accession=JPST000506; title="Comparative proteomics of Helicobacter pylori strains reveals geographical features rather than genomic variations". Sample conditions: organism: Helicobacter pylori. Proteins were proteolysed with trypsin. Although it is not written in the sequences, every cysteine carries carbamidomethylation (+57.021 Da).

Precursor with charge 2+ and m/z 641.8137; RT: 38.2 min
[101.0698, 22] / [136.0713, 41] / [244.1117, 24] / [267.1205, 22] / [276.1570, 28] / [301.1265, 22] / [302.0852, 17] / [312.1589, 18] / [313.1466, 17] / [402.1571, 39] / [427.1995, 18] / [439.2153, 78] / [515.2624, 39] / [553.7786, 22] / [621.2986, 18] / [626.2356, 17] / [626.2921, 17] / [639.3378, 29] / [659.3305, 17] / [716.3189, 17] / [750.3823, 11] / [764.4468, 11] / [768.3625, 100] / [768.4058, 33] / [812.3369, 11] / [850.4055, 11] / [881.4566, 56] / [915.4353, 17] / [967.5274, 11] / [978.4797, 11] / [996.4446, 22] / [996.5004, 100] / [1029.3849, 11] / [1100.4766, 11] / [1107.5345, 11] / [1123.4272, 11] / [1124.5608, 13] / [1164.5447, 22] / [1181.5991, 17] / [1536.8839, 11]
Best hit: TGQDIESLYEK
Posterior probability: 99%
Molecular formula: C55H87N13O22
Theoretical neutral mass: 1281.6089 Da
Precursor mass error: +3.1 ppm
Share of listed intensity explained: 52%
Cleavages seen: 7 of 10
Stretches of unproven order: T1-G2, S7-L8, E10-K11
Matched peaks:
  101.07 Imm-Q
  276.16 y(2)
  402.16 b(4)
  439.22 y(3)
  553.78 y(9)-H2O^2
  639.34 y(5)
  768.36 y(6)
  881.46 y(7)
  978.48 y(8)-H2O
  996.50 y(8)
  1107.53 y(9)-NH3
  1124.56 y(9)
  1164.54 y(10)-NH3